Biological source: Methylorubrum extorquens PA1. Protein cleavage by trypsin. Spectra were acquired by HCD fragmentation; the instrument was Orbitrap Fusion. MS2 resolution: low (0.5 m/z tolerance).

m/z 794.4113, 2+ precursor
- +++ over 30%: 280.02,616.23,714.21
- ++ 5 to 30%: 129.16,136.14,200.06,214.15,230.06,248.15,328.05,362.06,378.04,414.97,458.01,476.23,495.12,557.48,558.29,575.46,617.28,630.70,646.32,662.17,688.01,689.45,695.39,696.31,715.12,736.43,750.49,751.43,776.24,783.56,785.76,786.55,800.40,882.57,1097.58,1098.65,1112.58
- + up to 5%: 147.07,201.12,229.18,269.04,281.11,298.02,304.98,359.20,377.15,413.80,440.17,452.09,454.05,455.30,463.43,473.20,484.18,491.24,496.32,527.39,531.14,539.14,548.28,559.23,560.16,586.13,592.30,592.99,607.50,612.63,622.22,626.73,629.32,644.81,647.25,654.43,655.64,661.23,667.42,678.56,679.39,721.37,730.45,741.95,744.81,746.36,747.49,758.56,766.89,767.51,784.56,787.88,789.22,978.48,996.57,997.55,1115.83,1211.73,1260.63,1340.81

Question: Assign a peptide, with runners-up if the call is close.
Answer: VNNYTNVHAVVETK, probability 99%

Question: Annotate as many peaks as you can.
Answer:
y1 +K: 147.07
y2 +T: 248.15
y3 +E: 377.15
y4 +V: 476.23
y6 +AV: 646.32
y7 +H: 783.56
y8 +V: 882.57
y10 +TN: 1097.58
y11 +Y: 1260.63
y12 2+ +N: 688.01
b2 +VN: 214.15
b3 +N: 328.05
b4 +Y: 491.24
b5 +T: 592.30
b10: 1112.58
b11 +V: 1211.73
b12 +E: 1340.81
y1-H2O: 129.16
y3-H2O: 359.20
y5-NH3: 558.29
y6-NH3: 629.32
y9-H2O: 978.48
b4-H2O: 473.20
p-H2O 2+: 785.76
immonium Y: 136.14
y5-NH3 M+1: 559.23
y6 M+1: 647.25
y7 M+1: 784.56
y10 M+1: 1098.65

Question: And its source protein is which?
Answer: Quinoprotein dehydrogenase-associated SoxYZ-like carrier (KEC54_10080, A0AAX3WK80), residues 118 to 131; number of other genes with the same peptide: 2.

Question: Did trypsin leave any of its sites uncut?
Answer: It has none.